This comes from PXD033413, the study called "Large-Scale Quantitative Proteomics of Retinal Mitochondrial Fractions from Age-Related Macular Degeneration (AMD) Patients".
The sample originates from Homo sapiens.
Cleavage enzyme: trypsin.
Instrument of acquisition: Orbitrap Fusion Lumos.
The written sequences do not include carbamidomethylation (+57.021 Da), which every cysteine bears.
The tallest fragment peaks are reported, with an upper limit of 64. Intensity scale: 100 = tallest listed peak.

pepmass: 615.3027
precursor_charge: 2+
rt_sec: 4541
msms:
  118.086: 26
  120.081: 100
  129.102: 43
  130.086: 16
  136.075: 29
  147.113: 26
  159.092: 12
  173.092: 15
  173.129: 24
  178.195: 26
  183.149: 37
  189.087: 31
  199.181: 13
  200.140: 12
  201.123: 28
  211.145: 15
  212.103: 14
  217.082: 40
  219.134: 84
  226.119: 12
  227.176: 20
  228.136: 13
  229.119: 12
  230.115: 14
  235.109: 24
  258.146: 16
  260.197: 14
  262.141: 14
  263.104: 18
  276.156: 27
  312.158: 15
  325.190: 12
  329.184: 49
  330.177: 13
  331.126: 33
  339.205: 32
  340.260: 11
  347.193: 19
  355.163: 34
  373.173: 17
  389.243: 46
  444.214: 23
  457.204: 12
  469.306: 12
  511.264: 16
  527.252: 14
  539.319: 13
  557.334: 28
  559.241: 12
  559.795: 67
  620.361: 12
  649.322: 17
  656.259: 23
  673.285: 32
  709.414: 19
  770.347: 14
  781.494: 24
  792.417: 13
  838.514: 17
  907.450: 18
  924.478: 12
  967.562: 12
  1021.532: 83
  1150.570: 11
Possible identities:
1) SENLDNPIQTV	0.99
Modified residues: none | Calculated monoisotopic mass: 1228.5935 Da | Precursor mass error: -2.2 ppm | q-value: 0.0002 | Order not shown by the fragments: S1-E2, P7-I8
Matched peaks: y_1 at 118.086; y_2 at 219.134; y_3 at 347.193; y_5 at 557.334; b_2 at 217.082; b_3 at 331.126; b_4 at 444.214; b_5 at 559.241; b_6 at 673.285; y_2-H2O at 201.123; y_3-H2O at 329.184; y_5-H2O at 539.319; b_6-NH3 at 656.259; a_2 at 189.087; internal-NPI at 325.190; internal-PIQ at 339.205; internal-NLDN at 457.204